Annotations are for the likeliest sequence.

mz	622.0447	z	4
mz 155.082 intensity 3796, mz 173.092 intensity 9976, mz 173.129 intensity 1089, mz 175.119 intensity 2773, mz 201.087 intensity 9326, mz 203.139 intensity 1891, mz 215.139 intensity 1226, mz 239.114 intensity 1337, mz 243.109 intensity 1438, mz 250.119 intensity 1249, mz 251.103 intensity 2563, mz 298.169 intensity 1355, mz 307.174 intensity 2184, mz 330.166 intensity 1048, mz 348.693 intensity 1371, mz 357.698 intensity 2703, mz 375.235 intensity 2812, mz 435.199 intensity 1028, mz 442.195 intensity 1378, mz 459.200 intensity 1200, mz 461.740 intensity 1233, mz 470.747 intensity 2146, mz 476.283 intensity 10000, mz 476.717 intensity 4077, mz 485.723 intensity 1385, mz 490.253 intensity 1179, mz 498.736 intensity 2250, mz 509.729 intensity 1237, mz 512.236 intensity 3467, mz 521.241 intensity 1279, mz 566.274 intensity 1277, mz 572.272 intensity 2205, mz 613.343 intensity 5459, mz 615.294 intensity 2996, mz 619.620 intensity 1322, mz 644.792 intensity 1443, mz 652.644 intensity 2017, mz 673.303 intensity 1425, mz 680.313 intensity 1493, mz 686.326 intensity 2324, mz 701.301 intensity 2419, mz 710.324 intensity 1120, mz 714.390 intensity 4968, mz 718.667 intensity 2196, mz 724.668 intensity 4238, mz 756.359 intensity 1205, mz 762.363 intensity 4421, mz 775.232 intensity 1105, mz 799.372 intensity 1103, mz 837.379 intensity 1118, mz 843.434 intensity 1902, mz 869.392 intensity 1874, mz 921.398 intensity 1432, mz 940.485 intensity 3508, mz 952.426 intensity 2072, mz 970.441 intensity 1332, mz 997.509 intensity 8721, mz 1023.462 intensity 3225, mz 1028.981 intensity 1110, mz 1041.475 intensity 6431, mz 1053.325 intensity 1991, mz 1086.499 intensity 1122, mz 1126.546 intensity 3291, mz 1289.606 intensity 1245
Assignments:
476.283: y_4
173.092: a_2
201.087: b_2
997.509: y_9
613.343: y_5
714.390: y_6
762.363: y_19^3
724.668: y_18^3
155.082: int(GP)
940.485: y_8
512.236: b_5-H2O
1126.546: y_10
375.235: y_3
175.119: y_1
357.698: y_6^2
686.326: y_17^3
307.174: y_5^2
470.747: y_8^2
652.644: y_16^3
843.434: y_7
680.313: b_11^2
348.693: y_6-H2O^2
298.169: y_5-H2O^2
239.114: int(TH)
619.620: y_15^3
566.274: y_14^3
1289.606: y_11
461.740: y_8-H2O^2
490.253: y_9-H2O^2
1086.499: y_18^2
1028.981: y_17^2
330.166: int(LDT)
Putative peptide: AELDTVC(cam)RHNYEGPETHTSLR
Confidence: very high
Monoisotopic mass: 2484.1452 Da; Error: +1.8 ppm; Intensity explained: 64%; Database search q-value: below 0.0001; Observed mass: 2484.150 Da; Order not fixed by the main ion series: A1-E2, R8-N10, S19-L20

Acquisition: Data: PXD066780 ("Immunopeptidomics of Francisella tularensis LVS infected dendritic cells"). Protease treatment was omitted before the peptides were measured. Source instrument: Q Exactive.